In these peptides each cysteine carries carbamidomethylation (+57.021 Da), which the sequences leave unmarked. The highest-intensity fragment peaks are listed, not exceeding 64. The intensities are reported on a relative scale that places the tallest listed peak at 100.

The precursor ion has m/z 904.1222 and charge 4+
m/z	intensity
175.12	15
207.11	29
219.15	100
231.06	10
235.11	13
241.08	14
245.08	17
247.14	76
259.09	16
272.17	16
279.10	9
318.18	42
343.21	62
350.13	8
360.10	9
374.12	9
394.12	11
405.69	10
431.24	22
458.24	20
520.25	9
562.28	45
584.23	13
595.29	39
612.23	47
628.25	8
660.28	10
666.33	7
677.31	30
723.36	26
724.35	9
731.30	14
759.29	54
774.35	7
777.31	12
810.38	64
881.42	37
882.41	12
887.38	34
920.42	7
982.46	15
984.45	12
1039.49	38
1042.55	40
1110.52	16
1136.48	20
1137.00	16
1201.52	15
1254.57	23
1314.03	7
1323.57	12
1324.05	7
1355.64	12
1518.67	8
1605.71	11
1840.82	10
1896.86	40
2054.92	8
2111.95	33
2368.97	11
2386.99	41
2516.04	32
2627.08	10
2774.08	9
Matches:
1. FVAYDDEEEEDCGSAGPHSYTGSAGTASGAHDAPR (99%)
Modified residues: only the fixed ones
Chemical formula: C149H213N43O61S
Theoretical neutral mass: 3612.4608 Da
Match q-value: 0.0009
What each peak is: a2 (219.15) | b2 (247.14) | y8 (810.38) | y3 (343.21) | b3 (318.18) | y25 (2386.99) | y20 (1896.86) | y5 (595.29) | y11 (1039.49) | y9 (881.42) | y23 (2111.95) | y26 (2516.04) | internal AY-CO (207.11) | y7 (723.36) | y14 (1254.57) | y24 2+ (1136.48) | y4 (458.24) | internal DE (245.08) | internal EE (259.09) | y12 (1110.52) | y2 (272.17) | y1 (175.12) | y10 (982.46) | internal EE-H2O (241.08) | internal AY (235.11) | y15 (1355.64) | y21 2+ (984.45) | y17 (1605.71) | y25-H2O (2368.97) | internal YDD (394.12) | y27-H2O (2627.08) | y8 2+ (405.69) | internal DD (231.06) | internal DDE (360.10) | internal DEE (374.12) | internal YD (279.10) | y11 2+ (520.25) | y28 (2774.08) | y16 (1518.67) | internal AYD (350.13) | y22 (2054.92) | y19 2+ (920.42) | y6 (666.33) | y27-H2O 2+ (1314.03)

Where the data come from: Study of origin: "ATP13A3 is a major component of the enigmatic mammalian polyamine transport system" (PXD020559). The sample was obtained from Cricetulus griseus. Sample conditions: strain: CHO cells; material: cells; extract: membrane fraction. enzyme=trypsin. Measurements were performed with Q Exactive HF as the instrument. Fragment peaks have been charge-reduced to 1+ wherever their charge could be determined.